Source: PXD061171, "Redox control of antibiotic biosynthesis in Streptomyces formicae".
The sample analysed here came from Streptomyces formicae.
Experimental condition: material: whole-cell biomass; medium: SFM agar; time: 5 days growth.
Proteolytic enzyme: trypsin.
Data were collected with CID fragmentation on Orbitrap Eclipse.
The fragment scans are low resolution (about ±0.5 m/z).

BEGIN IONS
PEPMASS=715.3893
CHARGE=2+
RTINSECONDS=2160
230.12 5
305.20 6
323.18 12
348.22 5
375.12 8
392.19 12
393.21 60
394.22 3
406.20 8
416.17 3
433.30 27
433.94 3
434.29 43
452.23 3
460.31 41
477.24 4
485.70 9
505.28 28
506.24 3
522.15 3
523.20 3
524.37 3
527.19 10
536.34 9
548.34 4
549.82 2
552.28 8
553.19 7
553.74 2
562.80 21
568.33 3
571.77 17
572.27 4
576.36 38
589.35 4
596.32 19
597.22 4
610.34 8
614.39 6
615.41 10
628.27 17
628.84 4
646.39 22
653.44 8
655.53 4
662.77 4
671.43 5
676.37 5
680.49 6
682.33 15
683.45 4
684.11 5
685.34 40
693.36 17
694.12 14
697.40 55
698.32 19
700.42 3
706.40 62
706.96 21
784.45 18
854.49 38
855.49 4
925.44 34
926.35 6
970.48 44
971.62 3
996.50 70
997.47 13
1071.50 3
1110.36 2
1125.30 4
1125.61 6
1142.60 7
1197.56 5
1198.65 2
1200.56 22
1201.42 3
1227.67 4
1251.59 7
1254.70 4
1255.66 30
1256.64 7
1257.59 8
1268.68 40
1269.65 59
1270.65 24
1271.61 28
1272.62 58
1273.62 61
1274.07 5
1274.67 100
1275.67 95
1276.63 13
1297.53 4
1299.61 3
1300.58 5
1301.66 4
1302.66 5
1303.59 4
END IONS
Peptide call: (tmtpro)-EAAHAGETALR
ID confidence: confident
Other contenders: none found
Mods: a TMTpro tag on the N-terminus | Calculated monoisotopic mass: 1428.7646 Da | Precursor error: -0.4 ppm | Explained intensity: 36% | Cleavages seen: 9 of 10 | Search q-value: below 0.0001 | Source protein: 4-carboxymuconolactone decarboxylase domain/alkylhydroperoxidase AhpD family core domain protein (KY5_1100, A0A291Q3M5) | Location: 60-70 | Protein's organism: Streptomyces formicae
Ion assignments: 406.20: a_1, 434.29: b_1, 460.31: y_4, 477.24: a_2, 505.28: b_2, 506.24: b_2 iso1, 536.34: b_8²⁺, 548.34: a_3, 571.77: b_9²⁺, 572.27: y_5-NH3, 576.36: b_3, 589.35: y_5, 628.27: y_6-H2O or b_10²⁺, 646.39: y_6, 700.42: y_7-NH3, 706.40: precursor-H2O²⁺, 784.45: b_5, 854.49: y_8, 855.49: y_8 iso1, 925.44: y_9, 926.35: y_9 iso1, 970.48: b_7, 971.62: b_7 iso1, 996.50: y_10, 997.47: y_10 iso1, 1071.50: b_8, 1142.60: b_9, 1227.67: a_10, 1255.66: b_10, 1256.64: b_10 iso1